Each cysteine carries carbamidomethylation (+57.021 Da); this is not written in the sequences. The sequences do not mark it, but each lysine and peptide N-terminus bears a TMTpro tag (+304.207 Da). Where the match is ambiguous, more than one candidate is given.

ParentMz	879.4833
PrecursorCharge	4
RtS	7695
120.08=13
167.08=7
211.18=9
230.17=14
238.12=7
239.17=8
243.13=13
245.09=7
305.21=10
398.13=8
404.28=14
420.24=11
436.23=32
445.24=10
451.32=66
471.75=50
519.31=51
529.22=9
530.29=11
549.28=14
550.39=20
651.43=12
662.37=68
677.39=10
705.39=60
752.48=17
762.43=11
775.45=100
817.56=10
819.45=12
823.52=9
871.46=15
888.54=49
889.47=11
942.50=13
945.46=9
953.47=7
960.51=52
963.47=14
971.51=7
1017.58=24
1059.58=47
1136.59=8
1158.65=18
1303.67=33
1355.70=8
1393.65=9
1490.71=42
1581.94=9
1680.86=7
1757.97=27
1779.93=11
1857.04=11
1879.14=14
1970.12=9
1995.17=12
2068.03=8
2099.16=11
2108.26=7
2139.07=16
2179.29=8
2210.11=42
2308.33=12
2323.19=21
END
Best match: DELILEGNDIELVSNSAALIQQATTVK, carrying a sodium ion in place of a proton (+21.982 Da) at an undetermined site
Probability: 0.90
Also possible: n/a
Measured neutral mass: 3513.904 Da
Fragment ions:
internal-EL	243.13
intact tag	305.21
b1	420.24
y1	451.32
b2	549.28
y2	550.39
y3	651.43
b3	662.37
y4	752.48
b4	775.45
y5	823.52
b5	888.54
b6	1017.58
b9	1303.67
b12	1680.86
b13	1779.93
b16	2068.03
y17	2099.16
b17	2139.07
b18	2210.11
b19	2323.19

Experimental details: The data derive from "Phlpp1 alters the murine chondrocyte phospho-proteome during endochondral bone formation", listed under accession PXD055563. Sample species: Mus musculus. The sample: material: chondrocytes; extract: total protein (unenriched); fraction: 04. Protein digestion was performed with trypsin. Instrument = Orbitrap Fusion Lumos.